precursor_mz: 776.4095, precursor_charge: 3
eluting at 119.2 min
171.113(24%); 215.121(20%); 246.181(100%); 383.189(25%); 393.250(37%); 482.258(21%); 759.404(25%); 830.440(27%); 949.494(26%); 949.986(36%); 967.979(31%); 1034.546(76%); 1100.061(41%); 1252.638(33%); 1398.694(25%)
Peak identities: 171.11 (internal GI), 246.18 (y2), 393.25 (y3), 759.40 (b7), 830.44 (b8), 949.49 (y17++), 967.98 (b18++), 1034.55 (y19++), 1100.06 (y20++), 1398.69 (y12)
Candidate: KMGIETVAVFSDADRNSLFVK [0.90]
PTMs: none
Formula: C103H167N27O32S
Precursor error: +3.2 ppm
Bond coverage: 8 of 20
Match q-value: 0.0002
Residues whose order the peaks leave open: G3-I4, E5-V7, F10-L18, V20-K21

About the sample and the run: Material from Caenorhabditis elegans was analysed. The sample: material: whole animals, neuronal proteins labelled by TurboID; genotype: pkc-1(nj3) loss of function; pan-neuronal TurboID; time: young adult; extract: streptavidin-enriched proteins, total peptides. Proteolysis was carried out with trypsin. Note that the data were acquired on Q Exactive HF with HCD fragmentation.